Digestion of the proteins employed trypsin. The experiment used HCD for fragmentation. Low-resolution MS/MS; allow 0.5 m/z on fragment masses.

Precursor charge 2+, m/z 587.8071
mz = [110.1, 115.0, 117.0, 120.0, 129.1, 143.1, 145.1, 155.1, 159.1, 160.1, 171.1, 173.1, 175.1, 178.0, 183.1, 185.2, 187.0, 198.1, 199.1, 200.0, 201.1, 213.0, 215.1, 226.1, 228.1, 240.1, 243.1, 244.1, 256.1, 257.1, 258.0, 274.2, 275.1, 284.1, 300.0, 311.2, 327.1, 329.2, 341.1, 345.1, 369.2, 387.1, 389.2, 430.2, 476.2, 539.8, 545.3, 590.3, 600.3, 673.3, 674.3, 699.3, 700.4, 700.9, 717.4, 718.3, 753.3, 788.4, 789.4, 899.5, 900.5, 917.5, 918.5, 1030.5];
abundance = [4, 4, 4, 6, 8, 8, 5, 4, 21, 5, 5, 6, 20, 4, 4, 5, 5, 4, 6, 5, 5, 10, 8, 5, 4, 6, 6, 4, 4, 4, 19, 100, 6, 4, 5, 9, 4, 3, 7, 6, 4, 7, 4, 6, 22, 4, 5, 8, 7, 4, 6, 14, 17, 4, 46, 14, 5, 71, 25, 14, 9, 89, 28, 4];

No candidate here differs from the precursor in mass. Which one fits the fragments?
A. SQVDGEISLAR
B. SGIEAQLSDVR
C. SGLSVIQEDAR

Candidate B: SGIEAQLSDVR. A count of matched b and y ions gives 3 for A, 12 for B and 6 for C.

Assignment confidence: confident, 99%
Labelled peaks:
- a2, 117.0
- b2, 145.1
- y1, 175.1
- b3-H2O, 240.1
- y2-H2O, 256.1
- y2-NH3, 257.1
- b3, 258.0
- y2, 274.2
- b4-H2O, 369.2
- b4, 387.1
- y3, 389.2
- a5, 430.2
- y4, 476.2
- b7, 699.3
- y6-NH3, 700.4
- y6, 717.4
- y6 isotope, 718.3
- y7, 788.4
- y7 isotope, 789.4
- y8-H2O, 899.5
- y8, 917.5
- y8 isotope, 918.5
- y9, 1030.5